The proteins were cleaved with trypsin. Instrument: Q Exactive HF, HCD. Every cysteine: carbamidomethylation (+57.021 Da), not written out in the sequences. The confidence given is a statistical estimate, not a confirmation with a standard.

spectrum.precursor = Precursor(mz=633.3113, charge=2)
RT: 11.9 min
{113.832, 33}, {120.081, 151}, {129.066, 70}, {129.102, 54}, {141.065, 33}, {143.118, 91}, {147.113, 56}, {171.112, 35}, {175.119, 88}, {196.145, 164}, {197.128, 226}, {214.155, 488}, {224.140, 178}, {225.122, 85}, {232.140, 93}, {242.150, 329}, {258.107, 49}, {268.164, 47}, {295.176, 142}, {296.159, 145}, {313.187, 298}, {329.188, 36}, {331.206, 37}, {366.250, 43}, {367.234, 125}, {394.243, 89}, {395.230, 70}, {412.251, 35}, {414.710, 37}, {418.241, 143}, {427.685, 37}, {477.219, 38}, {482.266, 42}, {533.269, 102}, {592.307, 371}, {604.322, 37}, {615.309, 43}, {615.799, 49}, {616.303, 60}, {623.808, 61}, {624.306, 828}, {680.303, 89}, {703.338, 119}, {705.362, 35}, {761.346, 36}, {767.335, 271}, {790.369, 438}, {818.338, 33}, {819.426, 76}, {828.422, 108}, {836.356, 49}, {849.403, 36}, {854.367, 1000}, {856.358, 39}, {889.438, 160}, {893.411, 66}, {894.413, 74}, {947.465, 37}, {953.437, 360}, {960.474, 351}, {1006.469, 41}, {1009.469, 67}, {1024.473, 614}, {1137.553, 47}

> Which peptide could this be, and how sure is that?
QLAVSSM[+15.9949]DSVGR (firm)

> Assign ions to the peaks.
ion	m/z
AV-CO internal	143.118
AV internal	171.112
y1	175.119
a2	214.155
b2-H2O	224.140
b2-NH3	225.122
y2	232.140
b2	242.150
b3-H2O	295.176
b3-NH3	296.159
b3	313.187
y3	331.206
b4-H2O	394.243
b4-NH3	395.230
b4	412.251
y4	418.241
y8²⁺	427.685
y9²⁺	477.219
b5-NH3	482.266
y5	533.269
y6-CH4SO	616.303
prec-H2O²⁺	624.306
y6	680.303
y7-CH4SO	703.338
y7	767.335
y8-CH4SO	790.369
y8-H2O	836.356
y8	854.367
y9-CH4SO	889.438
y9	953.437
y10-CH4SO	960.474
y10-H2O	1006.469
y10	1024.473
y11	1137.553

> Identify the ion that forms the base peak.
For m/z 854.367, the assignment is y8: the last 8 residues (SSMDSVGR), charge 1+.